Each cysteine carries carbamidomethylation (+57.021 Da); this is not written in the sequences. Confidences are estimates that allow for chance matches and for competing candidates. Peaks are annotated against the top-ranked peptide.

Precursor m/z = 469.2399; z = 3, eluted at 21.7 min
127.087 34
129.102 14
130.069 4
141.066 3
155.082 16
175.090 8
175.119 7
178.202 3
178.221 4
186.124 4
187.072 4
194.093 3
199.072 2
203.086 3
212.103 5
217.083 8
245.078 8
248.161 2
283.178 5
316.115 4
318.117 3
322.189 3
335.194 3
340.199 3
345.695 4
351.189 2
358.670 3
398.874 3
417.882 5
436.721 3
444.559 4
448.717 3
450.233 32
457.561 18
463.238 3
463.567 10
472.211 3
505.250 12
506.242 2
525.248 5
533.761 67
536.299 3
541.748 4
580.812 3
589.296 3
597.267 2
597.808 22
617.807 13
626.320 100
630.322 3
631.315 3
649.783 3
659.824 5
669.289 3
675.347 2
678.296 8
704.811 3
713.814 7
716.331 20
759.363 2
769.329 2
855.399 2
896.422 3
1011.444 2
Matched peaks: y1 at 175.119; y3 at 472.211; y5 at 716.331; y5^2 at 358.670; y6^2 at 436.721; y7^2 at 505.250; y8^2 at 533.761; y9^2 at 597.808; y9^3 at 398.874; y10^2 at 626.320; y10^3 at 417.882; y11^3 at 450.233; b2 at 155.082; b3 at 212.103; b4 at 340.199; b7^2 at 345.695; y6-NH3 at 855.399; y8-NH3^2 at 525.248; y9-NH3^2 at 589.296; y10-NH3^2 at 617.807; b3-H2O at 194.093; b4-H2O at 322.189; a2 at 127.087; precursor-H2O^3 at 463.238; precursor-NH3^3 at 463.567; GK internal at 186.124; PGK internal at 283.178; GHR internal at 351.189
Interpretation: GPGKGHRPFHCR
ID confidence: confident
Chemical formula: C60H92N24O14S
Calculated mass: 1404.6946 Da
Precursor mass error: +2.4 ppm
Matched intensity: 71%
Cleavages seen: 9 of 11
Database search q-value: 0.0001
Observed mass: 1404.698 Da
Residues whose order the peaks leave open: P8-F9, H10-C11

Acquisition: The sample was taken from Macaca mulatta. Conditions of this sample: material: depleted plasma; health: cortical injury of primary motor cortex; time: 14 days after injury (before second infusion). Protein digestion was performed with trypsin. Instrument: Orbitrap Fusion Lumos; fragmentation: HCD.